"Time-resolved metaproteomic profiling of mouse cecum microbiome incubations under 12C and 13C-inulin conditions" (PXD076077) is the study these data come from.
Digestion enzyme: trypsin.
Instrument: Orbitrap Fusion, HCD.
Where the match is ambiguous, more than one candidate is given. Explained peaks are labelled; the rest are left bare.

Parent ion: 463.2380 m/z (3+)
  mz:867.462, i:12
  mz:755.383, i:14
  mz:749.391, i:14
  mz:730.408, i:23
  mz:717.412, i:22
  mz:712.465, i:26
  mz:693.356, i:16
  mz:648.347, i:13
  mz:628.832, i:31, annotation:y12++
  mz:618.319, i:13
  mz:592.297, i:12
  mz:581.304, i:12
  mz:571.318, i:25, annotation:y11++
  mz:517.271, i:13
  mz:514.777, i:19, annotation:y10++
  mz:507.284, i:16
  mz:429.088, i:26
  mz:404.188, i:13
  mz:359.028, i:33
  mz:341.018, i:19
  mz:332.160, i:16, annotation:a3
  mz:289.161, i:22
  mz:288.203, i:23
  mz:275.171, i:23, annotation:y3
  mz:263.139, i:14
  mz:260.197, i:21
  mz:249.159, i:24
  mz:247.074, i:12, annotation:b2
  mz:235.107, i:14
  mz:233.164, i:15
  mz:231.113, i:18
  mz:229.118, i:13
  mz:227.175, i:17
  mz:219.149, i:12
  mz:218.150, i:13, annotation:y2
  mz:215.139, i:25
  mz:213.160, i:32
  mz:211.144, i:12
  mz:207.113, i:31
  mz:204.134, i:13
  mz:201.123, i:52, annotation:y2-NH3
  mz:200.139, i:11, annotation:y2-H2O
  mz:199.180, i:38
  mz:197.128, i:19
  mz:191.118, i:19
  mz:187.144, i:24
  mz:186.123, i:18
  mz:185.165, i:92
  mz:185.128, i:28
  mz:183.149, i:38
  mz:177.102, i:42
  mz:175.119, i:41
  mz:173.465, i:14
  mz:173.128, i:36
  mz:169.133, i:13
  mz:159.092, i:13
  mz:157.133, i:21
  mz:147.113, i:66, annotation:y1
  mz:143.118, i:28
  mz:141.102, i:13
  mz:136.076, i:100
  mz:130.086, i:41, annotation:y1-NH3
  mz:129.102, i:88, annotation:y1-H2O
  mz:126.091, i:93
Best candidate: MDLSNLRPADGAK 0.99
Chemical formula: C57H98N18O20S | Calculated monoisotopic mass: 1386.6925 Da | Explained intensity: 24% | Bonds covered: 6 of 12
Probable second peptide in the scan: GFPIAM(ox)HTLDGGR [z=3] - y1 = 175.119; y3 = 289.161; y4 = 404.188; y5 = 517.271; y6 = 618.319; y7 = 755.383